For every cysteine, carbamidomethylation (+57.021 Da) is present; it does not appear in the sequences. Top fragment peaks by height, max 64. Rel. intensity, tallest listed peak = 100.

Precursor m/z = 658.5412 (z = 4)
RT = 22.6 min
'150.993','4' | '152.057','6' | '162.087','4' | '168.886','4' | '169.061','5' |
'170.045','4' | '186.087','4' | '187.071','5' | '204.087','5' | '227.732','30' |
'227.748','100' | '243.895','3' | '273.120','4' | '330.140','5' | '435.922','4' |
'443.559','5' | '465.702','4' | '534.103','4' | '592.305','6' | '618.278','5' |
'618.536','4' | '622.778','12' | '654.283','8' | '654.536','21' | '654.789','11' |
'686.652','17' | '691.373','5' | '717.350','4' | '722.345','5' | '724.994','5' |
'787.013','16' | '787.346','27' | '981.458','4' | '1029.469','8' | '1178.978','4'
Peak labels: {"y5": 592.305, "y6": 691.373, "y11^3": 443.559, "y12^2": 722.345, "y18^2": 1029.469, "y18^3": 686.652, "y19^3": 724.994, "y21^3": 787.013, "b3": 273.120, "b4": 330.140, "prec-NH3^4": 654.283, "prec-NH3^4 M+1": 654.536, "prec-NH3^4 M+2": 654.789, "y21^3 M+1": 787.346}
Peptide call: SGQGEDPSSDDLDKEQHDVTNTTR
Assignment confidence: 90%
Modifications: none
Monoisotopic mass: 2630.1328 Da
Precursor mass error: +1.1 ppm
Share of listed intensity explained: 39%
Bonds covered: 8 of 23
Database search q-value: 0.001
Observed mass: 2630.136 Da
Order taken from the database: S1-Q3, P7-L12, K14-D18, T20-R24

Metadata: Digest: trypsin. Tandem mass spectra were obtained by HCD.